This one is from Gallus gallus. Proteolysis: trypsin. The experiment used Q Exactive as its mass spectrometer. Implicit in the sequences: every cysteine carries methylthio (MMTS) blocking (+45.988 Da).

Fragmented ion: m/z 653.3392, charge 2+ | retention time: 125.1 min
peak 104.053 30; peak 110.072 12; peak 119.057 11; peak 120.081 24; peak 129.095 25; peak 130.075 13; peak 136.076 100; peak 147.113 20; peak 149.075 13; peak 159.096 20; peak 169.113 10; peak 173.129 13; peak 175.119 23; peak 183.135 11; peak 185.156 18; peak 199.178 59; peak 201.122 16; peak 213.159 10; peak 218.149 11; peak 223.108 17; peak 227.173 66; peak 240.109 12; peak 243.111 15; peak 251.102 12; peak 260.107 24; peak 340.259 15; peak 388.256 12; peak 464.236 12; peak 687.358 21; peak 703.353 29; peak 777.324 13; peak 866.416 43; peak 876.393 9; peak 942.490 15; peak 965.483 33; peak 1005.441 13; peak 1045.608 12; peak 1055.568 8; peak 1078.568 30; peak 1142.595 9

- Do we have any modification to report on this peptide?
  No reportable modification.

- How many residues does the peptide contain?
  Peptide length = 11 residues.

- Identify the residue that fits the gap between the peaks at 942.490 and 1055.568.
  Peak-to-peak difference 113.078; matches leucine or isoleucine (L/I), residue mass 113.084.

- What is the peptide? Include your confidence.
  YSLDYYLGLAK
Reliability: 99%

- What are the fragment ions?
  136.076: imm Y | 147.113: y1 | 201.122: y2-NH3 | 218.149: y2 | 223.108: a2 | 251.102: b2 | 388.256: y4 | 942.490: y8 | 1055.568: y9 | 1142.595: y10

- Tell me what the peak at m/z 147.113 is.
  The ion y1 gives the peak at m/z 147.113; it corresponds to the last residue (K), charge 1+.

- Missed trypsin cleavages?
  No missed cleavages.